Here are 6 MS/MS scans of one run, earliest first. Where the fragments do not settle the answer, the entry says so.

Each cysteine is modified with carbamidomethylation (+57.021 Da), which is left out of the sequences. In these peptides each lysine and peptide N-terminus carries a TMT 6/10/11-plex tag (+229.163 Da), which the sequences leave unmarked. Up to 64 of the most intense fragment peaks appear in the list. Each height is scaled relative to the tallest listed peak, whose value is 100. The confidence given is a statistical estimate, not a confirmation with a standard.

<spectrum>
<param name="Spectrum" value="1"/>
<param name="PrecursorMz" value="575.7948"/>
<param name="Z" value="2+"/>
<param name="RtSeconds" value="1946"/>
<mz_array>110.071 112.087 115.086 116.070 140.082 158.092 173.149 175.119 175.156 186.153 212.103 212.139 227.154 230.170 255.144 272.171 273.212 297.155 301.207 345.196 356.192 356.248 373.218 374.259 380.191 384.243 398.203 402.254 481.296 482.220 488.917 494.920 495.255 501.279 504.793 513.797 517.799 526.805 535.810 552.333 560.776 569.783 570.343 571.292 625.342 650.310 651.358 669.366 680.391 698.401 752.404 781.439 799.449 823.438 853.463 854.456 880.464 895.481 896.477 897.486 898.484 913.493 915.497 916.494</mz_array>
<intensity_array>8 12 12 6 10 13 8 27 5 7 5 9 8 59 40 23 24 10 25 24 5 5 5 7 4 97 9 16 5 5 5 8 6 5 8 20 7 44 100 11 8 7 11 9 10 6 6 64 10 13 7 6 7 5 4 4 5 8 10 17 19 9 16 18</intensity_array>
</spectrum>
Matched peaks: [(112.09, "R-NH3 immonium"), (158.09, "y1-NH3"), (175.12, "y1"), (230.17, "tag ion"), (255.14, "y2-NH3"), (272.17, "y2"), (273.21, "a1"), (297.16, "int. PAQ"), (301.21, "b1"), (356.19, "y3-NH3"), (373.22, "y3"), (384.24, "b2-H3PO4"), (398.20, "int. PAQT"), (481.30, "b3-H3PO4"), (482.22, "b2"), (495.26, "int. PAQTP"), (501.28, "y4"), (526.81, "p-H3PO4++"), (552.33, "b4-H3PO4"), (650.31, "b4"), (651.36, "y6-H2O"), (669.37, "y6"), (680.39, "b5-H3PO4"), (752.40, "y7-H3PO4"), (781.44, "b6-H3PO4")]
Best hit: AT(+79.97)PAQTPR
ID confidence: 0.99
Elemental formula: C43[13C]4H81N13[15N]O17P | Bond coverage: 6 of 7 | Species: Homo sapiens

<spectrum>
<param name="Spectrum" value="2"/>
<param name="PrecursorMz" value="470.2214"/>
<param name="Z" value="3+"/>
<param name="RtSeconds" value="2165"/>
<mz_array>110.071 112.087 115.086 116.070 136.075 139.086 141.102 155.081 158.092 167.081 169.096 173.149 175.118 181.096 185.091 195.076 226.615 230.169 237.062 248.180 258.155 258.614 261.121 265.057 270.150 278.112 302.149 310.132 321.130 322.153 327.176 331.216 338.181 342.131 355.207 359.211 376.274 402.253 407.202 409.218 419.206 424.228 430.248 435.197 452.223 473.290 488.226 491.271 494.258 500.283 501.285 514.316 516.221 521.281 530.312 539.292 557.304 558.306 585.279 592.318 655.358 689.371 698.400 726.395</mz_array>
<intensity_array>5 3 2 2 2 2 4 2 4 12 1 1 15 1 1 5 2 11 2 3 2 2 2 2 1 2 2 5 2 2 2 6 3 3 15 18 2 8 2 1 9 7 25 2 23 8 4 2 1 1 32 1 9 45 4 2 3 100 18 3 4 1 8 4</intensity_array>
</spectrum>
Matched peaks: [(112.09, "R-NH3 immonium"), (141.10, "int. PA-CO"), (155.08, "int. GP"), (158.09, "y1-NH3"), (169.10, "int. PA"), (175.12, "y1"), (230.17, "tag ion"), (237.06, "int. PS(+79.97)-CO"), (258.16, "y2-CH4SO"), (265.06, "int. PS(+79.97)"), (310.13, "y5-CH4SO++"), (322.15, "y2"), (331.22, "a1"), (342.13, "y5++"), (355.21, "y3-CH4SO"), (359.21, "b1"), (402.25, "a2"), (419.21, "y3"), (430.25, "b2"), (473.29, "a3"), (488.23, "y4-H3PO4"), (501.29, "b3"), (530.31, "a4"), (558.31, "b4"), (585.28, "y5-H3PO4"), (655.36, "b5"), (698.40, "a6"), (726.40, "b6")]
Best hit: EAAGPAPS(+79.97)PM(+15.99)R
ID confidence: 0.99
Elemental formula: C53[13C]4H95N15[15N]O21PS | Bond coverage: 9 of 10 | Species: Homo sapiens

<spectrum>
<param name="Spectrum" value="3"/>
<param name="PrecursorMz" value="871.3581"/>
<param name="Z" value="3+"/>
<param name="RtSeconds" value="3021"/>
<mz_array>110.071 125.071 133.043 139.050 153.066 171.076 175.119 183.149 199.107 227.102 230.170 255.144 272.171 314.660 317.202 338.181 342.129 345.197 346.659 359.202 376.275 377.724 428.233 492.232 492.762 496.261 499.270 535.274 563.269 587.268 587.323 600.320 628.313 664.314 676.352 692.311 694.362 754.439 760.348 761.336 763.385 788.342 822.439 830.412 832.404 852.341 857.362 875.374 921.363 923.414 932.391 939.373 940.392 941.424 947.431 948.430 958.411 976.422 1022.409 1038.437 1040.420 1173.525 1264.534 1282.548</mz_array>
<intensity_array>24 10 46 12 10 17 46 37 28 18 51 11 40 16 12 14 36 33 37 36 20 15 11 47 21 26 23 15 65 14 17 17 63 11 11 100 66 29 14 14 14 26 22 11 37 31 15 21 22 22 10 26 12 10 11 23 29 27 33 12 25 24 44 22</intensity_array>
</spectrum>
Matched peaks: [(110.07, "H immonium"), (133.04, "C(cam) immonium"), (175.12, "y1"), (199.11, "int. TP"), (227.10, "int. PE"), (230.17, "tag ion"), (255.14, "y2-NH3"), (272.17, "y2"), (317.20, "a1"), (342.13, "int. PED"), (345.20, "b1"), (359.20, "y3"), (428.23, "b2-CH4SO"), (492.23, "b2"), (496.26, "y4"), (499.27, "b3-CH4SO"), (535.27, "a3"), (563.27, "b3"), (628.31, "b4-CH4SO"), (664.31, "a4"), (676.35, "y6-H2O"), (692.31, "b4"), (694.36, "y6"), (763.39, "y7-H3PO4"), (788.34, "b5-CH4SO"), (852.34, "b5"), (875.37, "b6-CH4SO"), (921.36, "b6-H2O"), (923.41, "y8-H3PO4"), (939.37, "b6"), (976.42, "y17-H3PO4++"), (1022.41, "b7-H2O"), (1038.44, "y9-H3PO4"), (1040.42, "b7"), (1264.53, "y11-H3PO4")]
Best hit: DM(+15.99)AECSTPLPEDCS(+79.97)PTHSPR
ID confidence: 0.98
Elemental formula: C99[13C]4H164N28[15N]O42PS3 | Bond coverage: 12 of 19 | Species: Homo sapiens

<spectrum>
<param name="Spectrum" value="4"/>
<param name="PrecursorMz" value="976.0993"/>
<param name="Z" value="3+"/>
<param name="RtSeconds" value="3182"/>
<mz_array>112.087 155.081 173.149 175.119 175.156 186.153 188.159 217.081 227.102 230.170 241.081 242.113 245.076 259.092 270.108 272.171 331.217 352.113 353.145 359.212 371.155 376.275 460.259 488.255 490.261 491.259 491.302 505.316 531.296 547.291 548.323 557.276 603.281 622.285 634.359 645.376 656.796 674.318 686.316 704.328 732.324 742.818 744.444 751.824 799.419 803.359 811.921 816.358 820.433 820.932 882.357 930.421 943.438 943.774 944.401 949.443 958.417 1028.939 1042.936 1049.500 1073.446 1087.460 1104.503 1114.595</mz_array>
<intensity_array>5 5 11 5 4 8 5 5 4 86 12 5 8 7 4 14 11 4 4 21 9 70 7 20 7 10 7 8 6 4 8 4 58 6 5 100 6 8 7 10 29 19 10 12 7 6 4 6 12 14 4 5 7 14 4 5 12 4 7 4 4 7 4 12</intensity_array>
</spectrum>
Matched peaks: [(112.09, "R-NH3 immonium"), (155.08, "int. PG"), (217.08, "int. SE"), (227.10, "int. EP"), (230.17, "tag ion"), (241.08, "int. EE-H2O"), (242.11, "int. PGS"), (245.08, "int. ED"), (259.09, "int. EE"), (270.11, "int. PGD"), (331.22, "a1"), (359.21, "b1"), (371.16, "int. PGSE"), (376.28, "y1"), (460.26, "a2"), (488.26, "b2"), (491.30, "y2"), (531.30, "y3-NH3"), (548.32, "y3"), (603.28, "b3"), (622.29, "b8++"), (645.38, "y4"), (656.80, "b9-H3PO4++"), (704.33, "a4"), (732.32, "b4"), (742.82, "b11-H3PO4++"), (744.44, "y5"), (930.42, "a6"), (943.44, "p-H3PO4+++"), (943.77, "p-H3PO4+++ 13C"), (958.42, "b6"), (1042.94, "b17-H3PO4++"), (1087.46, "b7"), (1114.60, "y9")]
Best hit: EEDEPEERS(+79.97)GDETPGSEVPGDK
ID confidence: 0.50
Alternatives: EEDEPEERSGDET(+79.97)PGSEVPGDK, 0.45
Species: Homo sapiens

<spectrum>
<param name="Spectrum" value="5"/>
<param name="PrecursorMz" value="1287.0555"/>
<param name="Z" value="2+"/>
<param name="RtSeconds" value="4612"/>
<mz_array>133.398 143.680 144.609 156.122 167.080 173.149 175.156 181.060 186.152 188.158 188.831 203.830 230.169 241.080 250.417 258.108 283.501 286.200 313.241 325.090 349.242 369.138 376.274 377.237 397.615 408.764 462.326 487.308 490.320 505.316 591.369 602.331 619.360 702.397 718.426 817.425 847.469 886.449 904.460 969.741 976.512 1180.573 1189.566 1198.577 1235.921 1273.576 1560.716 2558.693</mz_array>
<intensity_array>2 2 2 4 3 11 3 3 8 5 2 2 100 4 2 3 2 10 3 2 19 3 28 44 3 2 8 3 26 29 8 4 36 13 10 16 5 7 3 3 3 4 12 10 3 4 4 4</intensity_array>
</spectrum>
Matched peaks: [(230.17, "tag ion"), (258.11, "int. EQ"), (349.24, "a1"), (376.27, "y1"), (377.24, "b1"), (462.33, "a2"), (487.31, "y2-H2O"), (490.32, "b2"), (505.32, "y2"), (591.37, "a3"), (602.33, "y3-NH3"), (619.36, "b3"), (702.40, "b4-H3PO4"), (718.43, "y4"), (817.43, "b5-H3PO4"), (847.47, "y5"), (976.51, "y6"), (1560.72, "y11-H3PO4")]
Best hit: FLET(+79.97)DS(+79.97)EEEQEEVNEK
ID confidence: 0.99
Elemental formula: C97[13C]8H165N21[15N]2O47P2 | Bond coverage: 8 of 15 | Species: Homo sapiens

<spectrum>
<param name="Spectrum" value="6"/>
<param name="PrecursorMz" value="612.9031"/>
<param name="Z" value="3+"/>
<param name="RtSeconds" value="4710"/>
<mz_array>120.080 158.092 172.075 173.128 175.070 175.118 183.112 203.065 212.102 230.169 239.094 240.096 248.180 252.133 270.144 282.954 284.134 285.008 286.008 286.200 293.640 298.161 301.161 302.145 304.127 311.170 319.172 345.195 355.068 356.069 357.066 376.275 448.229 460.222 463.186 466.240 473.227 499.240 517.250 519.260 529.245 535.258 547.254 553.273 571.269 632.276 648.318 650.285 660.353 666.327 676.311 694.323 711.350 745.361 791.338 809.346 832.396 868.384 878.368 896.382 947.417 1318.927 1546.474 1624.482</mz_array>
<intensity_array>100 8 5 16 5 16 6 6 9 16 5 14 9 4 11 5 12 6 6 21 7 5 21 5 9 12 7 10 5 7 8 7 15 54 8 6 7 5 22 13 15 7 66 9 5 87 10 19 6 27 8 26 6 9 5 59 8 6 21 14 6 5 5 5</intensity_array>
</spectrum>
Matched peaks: [(120.08, "F immonium"), (158.09, "y1-NH3"), (175.07, "int. DS-CO"), (175.12, "y1"), (203.07, "int. DS"), (230.17, "tag ion"), (301.16, "y3-H2O"), (302.15, "y3-NH3"), (319.17, "y3"), (345.20, "b1"), (448.23, "y4-H2O"), (460.22, "b2"), (466.24, "y4"), (519.26, "a3"), (529.25, "b3-H2O"), (535.26, "y5-H3PO4"), (547.25, "b3"), (650.29, "y6-H3PO4"), (666.33, "a4"), (676.31, "b4-H2O"), (694.32, "b4"), (791.34, "b5-H2O"), (809.35, "b5"), (878.37, "b6-H3PO4")]
Best hit: DDSFDS(+79.97)LDS(+79.97)FGSR
ID confidence: 0.95
Elemental formula: C68[13C]4H108N17[15N]O34P2 | Bond coverage: 8 of 12 | Species: Homo sapiens

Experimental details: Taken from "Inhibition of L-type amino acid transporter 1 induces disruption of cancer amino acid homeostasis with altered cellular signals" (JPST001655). Biological source: Homo sapiens. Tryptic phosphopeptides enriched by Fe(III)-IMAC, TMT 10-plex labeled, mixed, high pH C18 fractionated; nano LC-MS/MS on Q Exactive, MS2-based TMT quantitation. Recorded for this sample: material: biliary tract cancer cells; strain: KKU-100; time: 15 min; extract: Fe(III)-IMAC phosphopeptide enrichment. Peptides were generated by digestion with trypsin. Instrument for these spectra: Q Exactive.